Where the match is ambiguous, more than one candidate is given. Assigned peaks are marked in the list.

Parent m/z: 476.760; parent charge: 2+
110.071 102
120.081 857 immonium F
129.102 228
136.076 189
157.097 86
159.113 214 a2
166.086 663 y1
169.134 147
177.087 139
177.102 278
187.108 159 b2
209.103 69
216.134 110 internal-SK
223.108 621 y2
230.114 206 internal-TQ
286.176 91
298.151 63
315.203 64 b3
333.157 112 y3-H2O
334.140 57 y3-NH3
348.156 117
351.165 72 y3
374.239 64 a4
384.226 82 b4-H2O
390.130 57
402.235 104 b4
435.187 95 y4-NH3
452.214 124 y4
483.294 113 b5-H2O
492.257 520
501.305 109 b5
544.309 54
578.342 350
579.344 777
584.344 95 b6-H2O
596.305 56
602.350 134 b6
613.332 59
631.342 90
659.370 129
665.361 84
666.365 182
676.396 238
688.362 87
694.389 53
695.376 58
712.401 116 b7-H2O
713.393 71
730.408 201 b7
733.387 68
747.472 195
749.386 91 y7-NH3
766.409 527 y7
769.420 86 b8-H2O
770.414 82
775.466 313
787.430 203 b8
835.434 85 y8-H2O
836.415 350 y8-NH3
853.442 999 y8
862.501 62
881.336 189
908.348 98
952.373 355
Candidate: VSKSVTQGF [very strong, 99%]
Mods: none; Chemical formula: C42H69N11O14; Monoisotopic mass: 951.5025 Da; Bonds covered: 8 of 8; Organism: Homo sapiens

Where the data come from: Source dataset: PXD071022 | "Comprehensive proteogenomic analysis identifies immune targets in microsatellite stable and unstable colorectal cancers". The origin of the sample is Homo sapiens. The workflow contained no protease digestion step. Acquisition instrument: Orbitrap Ascend.